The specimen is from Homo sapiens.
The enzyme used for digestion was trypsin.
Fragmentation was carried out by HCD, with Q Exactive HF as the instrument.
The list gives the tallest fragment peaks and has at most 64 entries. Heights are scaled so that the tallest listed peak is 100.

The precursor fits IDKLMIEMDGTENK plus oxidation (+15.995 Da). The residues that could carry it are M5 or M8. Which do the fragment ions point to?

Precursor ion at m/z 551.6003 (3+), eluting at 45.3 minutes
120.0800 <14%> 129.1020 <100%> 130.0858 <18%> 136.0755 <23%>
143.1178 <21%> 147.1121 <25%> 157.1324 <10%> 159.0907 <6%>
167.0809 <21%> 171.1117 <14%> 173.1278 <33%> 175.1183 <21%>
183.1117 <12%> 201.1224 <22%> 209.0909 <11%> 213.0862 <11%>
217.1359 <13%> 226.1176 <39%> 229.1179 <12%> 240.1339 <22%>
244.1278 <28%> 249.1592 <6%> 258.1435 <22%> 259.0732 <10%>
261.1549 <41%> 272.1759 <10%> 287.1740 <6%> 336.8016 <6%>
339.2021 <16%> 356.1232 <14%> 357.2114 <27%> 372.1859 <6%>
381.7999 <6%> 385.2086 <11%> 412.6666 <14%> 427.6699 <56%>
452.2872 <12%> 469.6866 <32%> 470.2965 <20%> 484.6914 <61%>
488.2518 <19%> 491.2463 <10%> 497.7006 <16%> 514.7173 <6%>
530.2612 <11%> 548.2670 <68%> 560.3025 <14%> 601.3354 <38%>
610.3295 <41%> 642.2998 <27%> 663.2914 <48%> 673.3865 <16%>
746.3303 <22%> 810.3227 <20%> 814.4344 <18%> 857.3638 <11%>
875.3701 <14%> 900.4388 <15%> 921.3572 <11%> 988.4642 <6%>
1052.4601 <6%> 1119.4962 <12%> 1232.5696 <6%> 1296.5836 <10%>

Modification at M8 explains b5 at 601.3354, y7 at 810.3227 and y9 at 1052.4601; modification at M5 does not. The site turns out to be M8: IDKLMIEM[Oxidation]DGTENK.

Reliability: confident, 99%
Fragment annotation: 129.1020: y1-H2O | 548.2670: y5 | 663.2914: y6 | 261.1549: y2 | 601.3354: b5 | 244.1278: y2-NH3 | 357.2114: b3 | 147.1121: y1 | 201.1224: a2 | 746.3303: y7-CH4SO | 810.3227: y7 | 470.2965: b4 | 488.2518: int DKLM | 130.0858: y1-NH3 | 339.2021: b3-H2O | 875.3701: y8-CH4SO | 229.1179: b2 | 452.2872: b4-H2O | 1119.4962: y10-CH4SO | 530.2612: y5-H2O | 921.3572: y8-H2O | 491.2463: y4 | 1296.5836: y11 | 1052.4601: y9 | 372.1859: y3-H2O